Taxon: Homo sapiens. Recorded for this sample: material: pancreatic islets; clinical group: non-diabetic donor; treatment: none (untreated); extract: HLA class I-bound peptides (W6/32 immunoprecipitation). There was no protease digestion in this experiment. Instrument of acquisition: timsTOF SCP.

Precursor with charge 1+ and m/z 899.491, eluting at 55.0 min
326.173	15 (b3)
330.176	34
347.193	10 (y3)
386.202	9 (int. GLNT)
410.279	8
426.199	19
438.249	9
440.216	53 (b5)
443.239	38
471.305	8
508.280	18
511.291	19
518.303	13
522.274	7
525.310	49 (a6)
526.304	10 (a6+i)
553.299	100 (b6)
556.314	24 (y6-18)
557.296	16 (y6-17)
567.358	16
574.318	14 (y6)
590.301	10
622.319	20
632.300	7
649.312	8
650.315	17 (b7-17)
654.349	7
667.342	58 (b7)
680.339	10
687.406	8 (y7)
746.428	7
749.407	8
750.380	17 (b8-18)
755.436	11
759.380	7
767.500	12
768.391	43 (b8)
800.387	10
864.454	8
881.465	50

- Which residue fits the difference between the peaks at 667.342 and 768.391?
  The two peaks differ by 101.049; this matches threonine (T), residue mass 101.048.

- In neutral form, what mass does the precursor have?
  A neutral mass of 898.484 Da follows from (m/z − 1.00728) × 1.

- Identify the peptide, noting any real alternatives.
  #1 DPLGGLNTI (prob. 99%)